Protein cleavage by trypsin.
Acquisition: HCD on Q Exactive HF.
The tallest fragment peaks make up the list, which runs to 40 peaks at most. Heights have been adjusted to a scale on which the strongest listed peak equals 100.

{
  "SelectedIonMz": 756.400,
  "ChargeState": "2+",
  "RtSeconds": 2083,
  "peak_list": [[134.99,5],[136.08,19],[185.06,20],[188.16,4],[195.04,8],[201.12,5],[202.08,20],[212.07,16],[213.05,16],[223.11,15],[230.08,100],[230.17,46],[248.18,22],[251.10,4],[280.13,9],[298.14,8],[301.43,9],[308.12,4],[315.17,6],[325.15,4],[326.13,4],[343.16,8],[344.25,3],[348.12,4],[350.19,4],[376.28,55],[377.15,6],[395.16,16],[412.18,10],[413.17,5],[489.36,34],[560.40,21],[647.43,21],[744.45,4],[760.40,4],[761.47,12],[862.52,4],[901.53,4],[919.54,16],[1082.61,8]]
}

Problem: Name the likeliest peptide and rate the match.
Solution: DNISYGTNSALK[TMT6plex]
Confidence: 99%

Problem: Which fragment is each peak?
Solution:
- 230.08: b2
- 376.28: y1
- 230.17: cleaved tag
- 489.36: y2
- 560.40: y3
- 647.43: y4
- 202.08: a2
- 136.08: immonium Y
- 213.05: b2-NH3
- 212.07: b2-H2O
- 919.54: y7
- 223.11: internal SY-CO
- 761.47: y5
- 412.18: b4-H2O
- 1082.61: y8
- 343.16: b3
- 315.17: a3
- 413.17: b4-NH3
- 201.12: internal IS
- 326.13: b3-NH3
- 862.52: y6
- 325.15: b3-H2O
- 251.10: internal SY
- 901.53: y7-H2O
- 308.12: internal SYG
- 744.45: y5-NH3

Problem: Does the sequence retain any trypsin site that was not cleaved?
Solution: No missed sites.

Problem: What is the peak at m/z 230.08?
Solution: m/z 230.08 is b2: the first 2 residues (DN), charge 1+.

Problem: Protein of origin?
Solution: Protein FAM81A (Fam81a, Q3UXZ6), residues 105 to 116.

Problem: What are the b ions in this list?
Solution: b2 and b3.